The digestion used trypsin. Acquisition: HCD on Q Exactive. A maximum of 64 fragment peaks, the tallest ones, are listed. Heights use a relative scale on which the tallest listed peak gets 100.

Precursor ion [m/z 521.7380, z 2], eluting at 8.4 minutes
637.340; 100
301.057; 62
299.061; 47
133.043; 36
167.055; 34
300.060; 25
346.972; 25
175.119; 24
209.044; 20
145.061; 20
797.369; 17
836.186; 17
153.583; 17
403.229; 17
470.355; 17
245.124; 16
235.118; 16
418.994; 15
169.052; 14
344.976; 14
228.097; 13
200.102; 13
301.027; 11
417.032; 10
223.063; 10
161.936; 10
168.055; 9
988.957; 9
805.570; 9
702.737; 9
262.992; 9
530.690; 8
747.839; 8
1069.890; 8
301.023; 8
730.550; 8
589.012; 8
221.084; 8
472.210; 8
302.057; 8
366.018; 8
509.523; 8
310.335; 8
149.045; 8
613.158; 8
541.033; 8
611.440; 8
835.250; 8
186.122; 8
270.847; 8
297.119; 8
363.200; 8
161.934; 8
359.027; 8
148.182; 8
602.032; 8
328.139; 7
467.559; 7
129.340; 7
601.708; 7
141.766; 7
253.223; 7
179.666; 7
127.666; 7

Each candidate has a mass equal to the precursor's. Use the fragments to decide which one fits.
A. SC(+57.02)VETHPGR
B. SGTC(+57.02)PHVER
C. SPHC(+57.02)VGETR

B; SGTC(+57.02)PHVER.

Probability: 99%
Fragment matches: y5 at 637.340, immonium C(cam) at 133.043, y1 at 175.119, b2 at 145.061, y6 at 797.369, y3 at 403.229, b3-H2O at 228.097